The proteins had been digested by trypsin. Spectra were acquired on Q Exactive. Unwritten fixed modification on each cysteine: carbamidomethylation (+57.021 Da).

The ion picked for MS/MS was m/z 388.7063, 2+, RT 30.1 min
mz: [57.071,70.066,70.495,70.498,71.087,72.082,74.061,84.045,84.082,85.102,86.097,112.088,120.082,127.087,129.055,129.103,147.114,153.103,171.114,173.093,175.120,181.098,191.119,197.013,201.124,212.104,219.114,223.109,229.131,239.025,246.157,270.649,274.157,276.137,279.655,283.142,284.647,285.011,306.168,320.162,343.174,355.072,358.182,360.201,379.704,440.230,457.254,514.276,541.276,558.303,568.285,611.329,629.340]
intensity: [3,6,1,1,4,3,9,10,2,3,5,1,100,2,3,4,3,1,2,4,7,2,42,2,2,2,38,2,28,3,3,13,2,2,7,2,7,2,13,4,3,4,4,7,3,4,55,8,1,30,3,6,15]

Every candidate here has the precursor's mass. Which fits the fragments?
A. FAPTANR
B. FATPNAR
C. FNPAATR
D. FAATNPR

Chosen: B (FATPNAR).

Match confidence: confident
Identified fragments:
- 70.07: Imm-P
- 74.06: Imm-T
- 112.09: Imm-R-NH3
- 120.08: Imm-F
- 173.09: internal-AT
- 175.12: y1
- 191.12: a2
- 212.10: internal-PN
- 219.11: b2
- 229.13: y4++
- 246.16: y2
- 270.65: y5-H2O++
- 279.66: y5++
- 283.14: internal-PNA
- 306.17: y6-H2O++
- 320.16: b3
- 343.17: y3-NH3
- 360.20: y3
- 379.70: precursor-H2O++
- 440.23: y4-NH3
- 457.25: y4
- 541.28: y5-NH3
- 558.30: y5
- 611.33: y6-H2O
- 629.34: y6